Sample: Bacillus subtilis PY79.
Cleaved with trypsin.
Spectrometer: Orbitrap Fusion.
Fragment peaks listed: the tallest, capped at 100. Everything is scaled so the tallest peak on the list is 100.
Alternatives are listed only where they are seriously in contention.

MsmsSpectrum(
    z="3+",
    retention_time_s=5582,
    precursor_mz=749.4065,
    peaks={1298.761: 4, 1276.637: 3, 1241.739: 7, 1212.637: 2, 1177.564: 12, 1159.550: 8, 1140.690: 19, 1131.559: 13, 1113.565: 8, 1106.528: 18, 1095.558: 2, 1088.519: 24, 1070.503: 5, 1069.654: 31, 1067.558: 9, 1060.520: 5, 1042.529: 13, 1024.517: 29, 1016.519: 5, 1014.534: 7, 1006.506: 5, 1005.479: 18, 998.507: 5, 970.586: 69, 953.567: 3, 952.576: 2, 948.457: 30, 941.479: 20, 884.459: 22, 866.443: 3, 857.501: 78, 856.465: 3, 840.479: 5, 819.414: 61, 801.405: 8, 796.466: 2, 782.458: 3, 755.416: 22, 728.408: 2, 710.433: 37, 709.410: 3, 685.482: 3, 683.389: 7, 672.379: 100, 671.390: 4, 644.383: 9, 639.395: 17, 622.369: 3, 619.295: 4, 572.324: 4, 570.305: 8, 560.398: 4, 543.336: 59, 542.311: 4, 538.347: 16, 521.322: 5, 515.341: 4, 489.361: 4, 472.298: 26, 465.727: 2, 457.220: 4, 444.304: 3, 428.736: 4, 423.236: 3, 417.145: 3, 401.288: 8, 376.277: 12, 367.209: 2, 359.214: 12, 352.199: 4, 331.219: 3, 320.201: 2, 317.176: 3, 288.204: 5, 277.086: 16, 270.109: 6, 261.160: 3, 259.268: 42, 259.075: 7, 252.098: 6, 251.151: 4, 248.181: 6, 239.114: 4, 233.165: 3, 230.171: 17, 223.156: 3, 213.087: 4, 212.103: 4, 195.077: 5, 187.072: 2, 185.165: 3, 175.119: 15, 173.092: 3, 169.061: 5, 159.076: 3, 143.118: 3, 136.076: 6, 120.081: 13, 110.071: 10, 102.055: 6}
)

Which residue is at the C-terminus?
Arginine, written R.

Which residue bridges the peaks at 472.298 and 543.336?
The match is alanine (A): gap 71.038, residue mass 71.037.

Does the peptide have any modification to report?
Yes, the peptide bears a TMT 6/10/11-plex tag on the N-terminus and oxidation on M5.

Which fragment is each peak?
mz,ion
175.119,y1 +R
288.204,y2 +L
401.288,y3 +L
538.347,y4 +H
639.395,y5 +T
320.201,y5²⁺
710.433,y6 +A
857.501,y7 +F
970.586,y8 +L
1069.654,y9 +V
1140.690,y10 +A
1241.739,y11 +T
1298.761,y12 +G
359.214,b1 +(tmt)-E
472.298,b2 +L
543.336,b3 +A
672.379,b4 +E
819.414,b5 +M(ox)
948.457,b6 +E
1005.479,b7 +G
1106.528,b8 +T
1177.564,b9 +A
1276.637,b10 +V
521.322,y4-NH3
622.369,y5-NH3
840.479,y7-NH3
952.576,y8-H2O
953.567,y8-NH3
755.416,b5-CH4SO
801.405,b5-H2O
884.459,b6-CH4SO
941.479,b7-CH4SO
1042.529,b8-CH4SO
1088.519,b8-H2O
1113.565,b9-CH4SO
1159.550,b9-H2O
1212.637,b10-CH4SO
331.219,a1
444.304,a2
515.341,a3
644.383,a4
159.076,int(GT)
169.061,int(EG-H2O)
173.092,int(TA)
187.072,int(EG)
223.156,int(HL-CO)
233.165,int(LF-CO)
239.114,int(TH)
251.151,int(HL)
259.075,int(EM(ox)-H2O)
261.160,int(LF)
277.086,int(EM(ox))
352.199,int(THL)
423.236,int(ATHL)
457.220,int(FATH)
102.055,immonium E
110.071,immonium H
120.081,immonium F
230.171,whole tag

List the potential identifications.
(tmt)-ELAEM(ox)EGTAVLFATHLLR - high, 99%